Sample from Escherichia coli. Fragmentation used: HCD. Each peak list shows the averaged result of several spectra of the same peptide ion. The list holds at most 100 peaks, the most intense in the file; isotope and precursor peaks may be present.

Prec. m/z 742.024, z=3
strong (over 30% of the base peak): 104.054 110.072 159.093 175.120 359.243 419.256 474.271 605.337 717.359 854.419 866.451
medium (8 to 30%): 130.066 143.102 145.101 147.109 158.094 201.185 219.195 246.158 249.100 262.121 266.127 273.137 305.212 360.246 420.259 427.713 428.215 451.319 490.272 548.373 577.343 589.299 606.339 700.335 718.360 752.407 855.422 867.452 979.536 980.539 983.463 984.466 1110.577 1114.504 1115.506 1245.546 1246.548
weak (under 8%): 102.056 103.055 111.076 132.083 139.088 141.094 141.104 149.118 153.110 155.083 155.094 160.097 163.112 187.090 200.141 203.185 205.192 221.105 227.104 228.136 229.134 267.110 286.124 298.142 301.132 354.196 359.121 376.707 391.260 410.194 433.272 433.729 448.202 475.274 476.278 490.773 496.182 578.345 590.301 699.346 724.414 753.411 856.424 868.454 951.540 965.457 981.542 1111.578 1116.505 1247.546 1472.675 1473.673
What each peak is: 175.12 = y(1) +R, 246.16 = y(2) +A, 359.24 = y(3) +L, 474.27 = y(4) +D, 589.30 = y(5) +D, 717.36 = y(6) +Q, 854.42 = y(7) +H, 427.71 = y(7) 2+, 983.46 = y(8) +E, 1114.50 = y(9) +M, 1245.55 = y(10) +M, 1472.68 = y(12) +NL, 419.26 = b(1) +[iTRAQ8plex]-N, 605.34 = b(2) +W, 752.41 = b(3) +F, 866.45 = b(4) +N, 979.54 = b(5) +L, 1110.58 = b(6) +M, 158.09 = y(1)-NH3, 229.13 = y(2)-NH3, 699.35 = y(6)-H2O, 700.34 = y(6)-NH3, 965.46 = y(8)-H2O, 391.26 = a(1), 577.34 = a(2), 724.41 = a(3), 951.54 = a(5), 200.14 = NL-CO internal, 228.14 = NL internal, 249.10 = EH-H2O internal, 262.12 = FN internal, 266.13 = HQ internal, 267.11 = EH internal, 359.12 = QDD internal, 448.20 = WFN internal, 496.18 = HQDD internal, 102.06 = imm(E), 104.05 = imm(M), 110.07 = imm(H), 159.09 = imm(W), 305.21 = whole tag, 111.08 = imm(H) isotope, 160.10 = imm(W) isotope, 360.25 = y(3) isotope, 420.26 = b(1) isotope, 428.22 = y(7) 2+ isotope, 475.27 = y(4) isotope, 476.28 = y(4) 2nd isotope, 578.35 = a(2) isotope, 590.30 = y(5) isotope, 606.34 = b(2) isotope, 718.36 = y(6) isotope, 753.41 = b(3) isotope, 855.42 = y(7) isotope, 856.42 = y(7) 2nd isotope, 867.45 = b(4) isotope, 868.45 = b(4) 2nd isotope, 980.54 = b(5) isotope, 981.54 = b(5) 2nd isotope, 984.47 = y(8) isotope, 1111.58 = b(6) isotope, 1115.51 = y(9) isotope, 1116.51 = y(9) 2nd isotope, 1246.55 = y(10) isotope, 1247.55 = y(10) 2nd isotope, 1473.67 = y(12) isotope
Top candidate: [iTRAQ8plex]-NWFNLMMEHQDDLAR, 0.99
PTMs: an iTRAQ 8-plex tag on the N-terminus
Theoretical neutral mass: 2223.0508 Da
Intensity explained: 82%
Backbone bonds with an ion: 14 of 14
Source protein: Succinate-semialdehyde dehydrogenase [NADP(+)] GabD (gabD, P25526)
Location: 78-92
Taxon: Escherichia coli
Stretches of unproven order: none